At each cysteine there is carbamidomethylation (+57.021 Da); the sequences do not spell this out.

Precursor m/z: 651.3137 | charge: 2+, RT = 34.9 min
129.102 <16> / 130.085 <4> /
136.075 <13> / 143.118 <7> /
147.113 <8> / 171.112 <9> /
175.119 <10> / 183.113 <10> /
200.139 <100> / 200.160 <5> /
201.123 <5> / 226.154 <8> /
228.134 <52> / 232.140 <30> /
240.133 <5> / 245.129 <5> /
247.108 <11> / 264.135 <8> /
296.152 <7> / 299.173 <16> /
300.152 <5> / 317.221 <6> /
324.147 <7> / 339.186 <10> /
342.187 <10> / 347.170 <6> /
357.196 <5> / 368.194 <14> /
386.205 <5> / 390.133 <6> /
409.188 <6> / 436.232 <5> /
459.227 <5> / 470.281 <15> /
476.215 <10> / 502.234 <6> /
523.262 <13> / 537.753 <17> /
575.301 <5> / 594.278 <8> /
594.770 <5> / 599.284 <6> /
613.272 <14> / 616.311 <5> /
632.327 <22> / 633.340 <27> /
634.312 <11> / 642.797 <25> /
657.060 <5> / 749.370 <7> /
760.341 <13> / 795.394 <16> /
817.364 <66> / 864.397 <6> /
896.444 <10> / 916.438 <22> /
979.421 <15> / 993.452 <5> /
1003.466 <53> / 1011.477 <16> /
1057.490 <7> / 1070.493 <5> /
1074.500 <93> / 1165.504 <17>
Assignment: NIASVGFHEDGR
Match confidence: firm
Modified residues: none
Calculated monoisotopic mass: 1300.6160 Da
Mass error: -2.4 ppm
Matched intensity: 58%
Backbone bonds with an ion: 10 of 11
Source protein: Target of rapamycin complex subunit LST8 (MLST8, Q9BVC4)
Residues: 87-98
Protein's organism: Homo sapiens
Residues whose order the peaks leave open: N1-I2
Fragment annotation: 175.119: y1 +R, 232.140: y2 +G, 347.170: y3 +D, 476.215: y4 +E, 613.272: y5 +H, 760.341: y6 +F, 817.364: y7 +G, 409.188: y7^2+, 916.438: y8 +V, 1003.466: y9 +S, 502.234: y9^2+, 1074.500: y10 +A, 537.753: y10^2+, 228.134: b2 +NI, 299.173: b3 +A, 386.205: b4 +S, 1070.493: b10, 368.194: b4-H2O, 200.139: a2, 642.797: precursor-NH3^2+
Likely also present: QYDTYGEEGLK (2+, m/z 651.80): 147.113: y1, 317.221: y3, 632.327: y6, 795.394: y7, 896.444: y8

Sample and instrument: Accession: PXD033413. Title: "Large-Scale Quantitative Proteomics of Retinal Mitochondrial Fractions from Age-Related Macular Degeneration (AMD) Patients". Derived from Homo sapiens. Sample conditions: material: retinal pigment epithelium, organelle-enriched fraction; clinical group: no AMD (Minnesota Grading System stage 1). Digestion protease: trypsin. Instrument: Orbitrap Fusion Lumos.